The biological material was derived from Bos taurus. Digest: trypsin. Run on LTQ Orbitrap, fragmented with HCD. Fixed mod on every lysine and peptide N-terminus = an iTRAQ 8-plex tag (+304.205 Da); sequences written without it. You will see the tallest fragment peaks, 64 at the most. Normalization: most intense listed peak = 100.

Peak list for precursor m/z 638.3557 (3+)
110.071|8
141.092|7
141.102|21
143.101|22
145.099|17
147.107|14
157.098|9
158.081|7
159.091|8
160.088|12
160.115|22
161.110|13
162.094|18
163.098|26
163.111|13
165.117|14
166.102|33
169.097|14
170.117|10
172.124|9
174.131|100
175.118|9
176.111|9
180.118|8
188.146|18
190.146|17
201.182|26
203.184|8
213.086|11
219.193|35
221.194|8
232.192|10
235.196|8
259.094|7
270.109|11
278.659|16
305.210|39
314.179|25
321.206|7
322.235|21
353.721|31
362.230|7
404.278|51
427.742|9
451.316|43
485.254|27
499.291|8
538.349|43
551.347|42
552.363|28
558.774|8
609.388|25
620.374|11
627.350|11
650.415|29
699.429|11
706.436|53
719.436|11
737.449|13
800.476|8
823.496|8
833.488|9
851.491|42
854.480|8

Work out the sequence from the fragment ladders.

Charge 3+ and m/z 638.3557 put the neutral mass of the precursor at 1912.045 Da.

With water plus a proton (19.018) as the starting point, the y ladder from the C-terminus reads:
y1 451.316: +432.298 = K(+304.21)
y2 538.349: +87.033 = S
y3 609.388: +71.039 = A
y4 706.436: +97.048 = P
Step from the final y ion to the whole peptide (MH+): 1206.62 = an unread stretch

b-ion ladder, read starting at the N-terminus, from a single proton (1.007):
b1 404.278: +403.271 = V with the terminal +304.21
b2 551.347: +147.069 = F
b3 650.415: +99.068 = V
b4 737.449: +87.034 = S
b5 851.491: +114.042 = N

Between the cleavages of b 851.491 and y 706.436, by the precursor mass: 356.13 = an unread stretch

From these steps alone: VFVSN[356.13]PASK.

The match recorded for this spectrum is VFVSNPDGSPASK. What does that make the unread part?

PDGS accounts for the 356.13 gap (calc. 356.133).
Peptide mass: 1912.052 Da (calculated).

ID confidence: 99%
Fragment matches: 451.316 = y1; 538.349 = y2; 609.388 = y3; 706.436 = y4; 353.721 = y4^2+; 404.278 = b1; 551.347 = b2; 650.415 = b3; 737.449 = b4; 851.491 = b5; 719.436 = b4-H2O; 833.488 = b5-H2O; 823.496 = a5; 270.109 = int PDG; 305.210 = tag ion